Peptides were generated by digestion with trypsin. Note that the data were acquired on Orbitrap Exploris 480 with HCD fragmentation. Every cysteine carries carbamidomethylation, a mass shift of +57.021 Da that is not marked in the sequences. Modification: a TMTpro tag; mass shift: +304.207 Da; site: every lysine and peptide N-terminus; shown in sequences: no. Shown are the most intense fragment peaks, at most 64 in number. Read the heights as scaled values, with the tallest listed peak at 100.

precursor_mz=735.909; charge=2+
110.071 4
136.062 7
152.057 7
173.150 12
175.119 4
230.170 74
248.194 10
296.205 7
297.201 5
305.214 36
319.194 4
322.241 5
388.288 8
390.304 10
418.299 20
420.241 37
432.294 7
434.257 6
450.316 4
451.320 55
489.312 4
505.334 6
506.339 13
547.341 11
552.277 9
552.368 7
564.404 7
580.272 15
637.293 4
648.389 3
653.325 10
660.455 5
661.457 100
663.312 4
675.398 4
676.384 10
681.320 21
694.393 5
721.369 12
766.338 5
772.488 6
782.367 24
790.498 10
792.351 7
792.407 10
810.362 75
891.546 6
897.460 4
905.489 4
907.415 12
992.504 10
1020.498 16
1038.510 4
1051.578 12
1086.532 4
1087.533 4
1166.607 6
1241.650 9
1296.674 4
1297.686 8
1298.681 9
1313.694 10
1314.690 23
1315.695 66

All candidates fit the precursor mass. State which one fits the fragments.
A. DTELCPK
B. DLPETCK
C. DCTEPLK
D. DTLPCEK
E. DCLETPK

C (DCTEPLK). How many b and y ions match? 4 for A, 4 for B, 12 for C, 4 for D and 6 for E.

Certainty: very high
Peak annotations: y(1) 451.320, y(2) 564.404, y(3) 661.457, y(4) 790.498, y(5) 891.546, y(6) 1051.578, b(1) 420.241, b(2) 580.272, b(3) 681.320, b(4) 810.362, b(5) 907.415, b(6) 1020.498, y(4)-H2O 772.488, b(3)-H2O 663.312, b(4)-H2O 792.351, a(2) 552.277, a(3) 653.325, a(4) 782.367, a(6) 992.504, tag ion 305.214